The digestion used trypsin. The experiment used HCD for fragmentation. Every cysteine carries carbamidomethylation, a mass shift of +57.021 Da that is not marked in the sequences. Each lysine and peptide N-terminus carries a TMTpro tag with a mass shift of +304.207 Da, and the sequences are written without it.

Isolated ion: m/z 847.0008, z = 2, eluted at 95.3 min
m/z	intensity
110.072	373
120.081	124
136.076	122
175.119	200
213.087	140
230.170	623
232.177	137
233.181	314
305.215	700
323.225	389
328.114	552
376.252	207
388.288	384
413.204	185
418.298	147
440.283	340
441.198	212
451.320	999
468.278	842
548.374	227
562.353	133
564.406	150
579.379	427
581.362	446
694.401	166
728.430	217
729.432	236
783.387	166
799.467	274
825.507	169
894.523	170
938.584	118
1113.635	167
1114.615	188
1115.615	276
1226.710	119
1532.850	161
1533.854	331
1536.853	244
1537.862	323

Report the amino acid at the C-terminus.
Lysine, written K.

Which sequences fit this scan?
YIFASLDQK (high, 90%)

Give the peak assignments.
120.08,imm F
136.08,imm Y
305.22,cleaved tag
440.28,a1
451.32,y1
468.28,b1
562.35,y2-NH3
579.38,y2
581.36,b2
694.40,y3
728.43,b3
799.47,b4
894.52,y5
1114.62,b7